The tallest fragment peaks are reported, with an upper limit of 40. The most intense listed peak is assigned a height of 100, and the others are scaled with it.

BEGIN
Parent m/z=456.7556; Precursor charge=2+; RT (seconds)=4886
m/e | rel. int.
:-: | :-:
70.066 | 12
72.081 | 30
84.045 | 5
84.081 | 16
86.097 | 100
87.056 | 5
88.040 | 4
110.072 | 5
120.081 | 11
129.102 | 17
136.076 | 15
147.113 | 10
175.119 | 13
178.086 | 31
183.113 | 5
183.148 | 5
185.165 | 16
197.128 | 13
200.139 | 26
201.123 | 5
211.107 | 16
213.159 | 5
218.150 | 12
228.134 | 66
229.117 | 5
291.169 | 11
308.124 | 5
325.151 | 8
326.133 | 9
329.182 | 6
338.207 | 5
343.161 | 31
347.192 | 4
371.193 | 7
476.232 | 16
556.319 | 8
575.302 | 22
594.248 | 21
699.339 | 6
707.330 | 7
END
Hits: {"[Gln->pyro-Glu]-QIIVEEAK": 0.99}
Precursor mass error: +0.3 ppm; Backbone bonds with an ion: 5 of 7; Protein match: Cofilin-2 (Cfl2, P45591); Protein positions: 46-53; Observed mass: 911.497 Da
Identified fragments:
imm V: 72.081
a1: 84.045
imm K-NH3: 84.081
imm L/I: 86.097
y1-H2O: 129.102
y1: 147.113
a2: 197.128
y2-H2O: 200.139
y2-NH3: 201.123
y2: 218.150
y3-H2O: 329.182
b3: 338.207
y3: 347.192
y4: 476.232
y5: 575.302

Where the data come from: The sample material stems from Mus musculus. The enzyme used for digestion was trypsin. Mass spectrometer used: Q Exactive Plus.